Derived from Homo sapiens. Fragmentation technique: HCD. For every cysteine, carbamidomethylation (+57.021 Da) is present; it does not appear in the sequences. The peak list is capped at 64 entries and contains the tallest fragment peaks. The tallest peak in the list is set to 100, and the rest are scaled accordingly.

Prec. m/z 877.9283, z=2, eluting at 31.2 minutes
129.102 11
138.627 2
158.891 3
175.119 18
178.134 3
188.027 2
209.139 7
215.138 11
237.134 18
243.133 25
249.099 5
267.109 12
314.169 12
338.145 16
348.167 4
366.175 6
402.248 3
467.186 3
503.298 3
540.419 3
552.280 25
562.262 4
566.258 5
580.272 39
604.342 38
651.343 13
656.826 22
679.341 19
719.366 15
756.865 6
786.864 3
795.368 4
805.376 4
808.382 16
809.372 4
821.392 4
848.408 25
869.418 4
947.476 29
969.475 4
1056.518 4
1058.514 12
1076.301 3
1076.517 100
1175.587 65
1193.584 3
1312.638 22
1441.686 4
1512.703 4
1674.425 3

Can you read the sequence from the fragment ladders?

The precursor has m/z 877.9283 and charge 2+, which gives a neutral mass of 1753.842 Da.

y series, read from the C-terminus, starting from water plus a proton (19.018):
y1 175.119: +156.101 = R
y3 402.248: +227.129 = a gap that could be A + R, or L/I + N, or Q + V
y4 503.298: +101.050 = T
y5 604.342: +101.044 = T
y6 719.366: +115.024 = D
y7 848.408: +129.042 = E
y8 947.476: +99.068 = V
y9 1076.517: +129.041 = E
y10 1175.587: +99.070 = V
y11 1312.638: +137.051 = H
y12 1441.686: +129.048 = E
Last y -> MH+ (whole peptide): 313.16 = unidentified residues

b series (read from the N-terminus; start 1.007, a proton):
b2 243.133: +242.126 = a gap that could be E + L/I, or K + N
b3 314.169: +71.036 = A
b5 580.272: +266.103 = a gap that could be E + H
b6 679.341: +99.069 = V
b7 808.382: +129.041 = E

What the steps support is [242.126 Da]AEHVEVEDTT[227.129 Da]R; they leave the rest open.

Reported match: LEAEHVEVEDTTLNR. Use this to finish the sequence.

242.126 Da is LE, whose residues add up to 242.127.
227.129 Da is LN, whose residues add up to 227.127.
The whole peptide comes to 1753.848 Da, against 1753.842 measured.

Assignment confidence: almost certain, 99%
Peak assignments: y9 (1076.517), y10 (1175.587), b5 (580.272), y5 (604.342), y8 (947.476), a5 (552.280), y7 (848.408), b2 (243.133), y11 2+ (656.826), y11 (1312.638), b6 (679.341), y1 (175.119), int HV (237.134), b7 (808.382), int AEH (338.145), y6 (719.366), a6 (651.343), b3 (314.169), int EH (267.109), y9-H2O (1058.514), a2 (215.138), int HV-CO (209.139), int EHV (366.175), y13 2+ (756.865), int EH-H2O (249.099), b5-H2O (562.262), precursor-NH3 2+ (869.418), y14 2+ (821.392), y12 (1441.686), int EHV-H2O (348.167), int EAEH (467.186), y3 (402.248), y4 (503.298)